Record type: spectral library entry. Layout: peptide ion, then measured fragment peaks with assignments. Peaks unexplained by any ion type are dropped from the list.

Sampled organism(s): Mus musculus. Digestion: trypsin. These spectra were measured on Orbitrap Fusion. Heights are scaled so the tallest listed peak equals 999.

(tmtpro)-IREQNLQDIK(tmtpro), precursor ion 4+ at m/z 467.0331
287.704,36 "b2^2+" / 305.215,242 "tag ion" / 416.255,204 "b4^2+" / 451.321,999 "y1" / 464.764,65 "b5-NH3^2+"
473.277,625 "b5^2+" / 529.820,113 "b6^2+" / 564.406,84 "y2" / 593.849,52 "b7^2+" / 651.361,162 "b8^2+"
679.433,54 "y3"
Chance of being right: 99%